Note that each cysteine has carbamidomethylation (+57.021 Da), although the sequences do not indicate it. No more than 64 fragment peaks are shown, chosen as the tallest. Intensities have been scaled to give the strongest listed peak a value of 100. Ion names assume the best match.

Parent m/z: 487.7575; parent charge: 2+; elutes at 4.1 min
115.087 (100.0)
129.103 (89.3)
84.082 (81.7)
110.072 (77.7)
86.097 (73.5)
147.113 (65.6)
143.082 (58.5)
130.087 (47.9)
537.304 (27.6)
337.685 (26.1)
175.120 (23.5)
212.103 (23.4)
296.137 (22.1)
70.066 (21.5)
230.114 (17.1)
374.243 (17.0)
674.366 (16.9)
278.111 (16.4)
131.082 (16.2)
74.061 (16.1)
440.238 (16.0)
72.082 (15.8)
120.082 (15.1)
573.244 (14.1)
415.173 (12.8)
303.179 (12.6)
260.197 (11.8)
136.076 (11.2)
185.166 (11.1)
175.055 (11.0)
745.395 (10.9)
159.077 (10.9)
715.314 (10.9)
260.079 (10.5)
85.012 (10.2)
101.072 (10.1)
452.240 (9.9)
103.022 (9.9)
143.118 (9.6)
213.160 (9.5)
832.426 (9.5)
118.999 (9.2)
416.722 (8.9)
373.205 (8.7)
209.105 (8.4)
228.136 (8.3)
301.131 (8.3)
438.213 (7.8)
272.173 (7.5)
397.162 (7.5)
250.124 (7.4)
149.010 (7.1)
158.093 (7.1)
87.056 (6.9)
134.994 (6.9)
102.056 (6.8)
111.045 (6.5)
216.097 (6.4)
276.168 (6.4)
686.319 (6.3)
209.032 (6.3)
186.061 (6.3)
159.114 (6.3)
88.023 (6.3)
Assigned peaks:
y1 +K 147.113
y2 +I 260.197
y3 +N 374.243
y4 +Y 537.304
y5 +H 674.366
y5^2 337.685
y6 +A 745.395
y6^2 373.205
y7 +S 832.426
y7^2 416.722
y8^2 +A 452.240
b2 +AA 143.082
b3 +S 230.114
b5 +AH 438.213
b7 +YN 715.314
y1-H2O 129.103
y1-NH3 130.087
b3-H2O 212.103
a2 115.087
int AS-CO 131.082
int AS 159.077
int AH 209.105
int NI 228.136
int SAH 296.137
int HY 301.131
int HYN 415.173
immonium K-NH3 84.082
immonium L/I 86.097
immonium N 87.056
immonium H 110.072
immonium Y 136.076
What it could be:
1. AASAHYNIK | confident, 99%
Calculated mass: 973.4981 Da
Backbone bonds with an ion: 8 of 8
Stretches of unproven order: none

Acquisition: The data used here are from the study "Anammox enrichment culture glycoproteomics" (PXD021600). The study covers Candidatus Kuenenia stuttgartensis and Candidatus Brocadia sapporoensis. Bead-beating lysis, TCA precipitation, reduction/alkylation, trypsin digestion, HLB desalting, optional ZIC glycopeptide enrichment or in-gel digestion; nanoLC C18 on Q Exactive Plus, DDA top10 (MS2 17K or 140K resolution). Conditions of this sample: material: enrichment culture biomass. Digestion of the proteins employed trypsin. The experiment used HCD for fragmentation.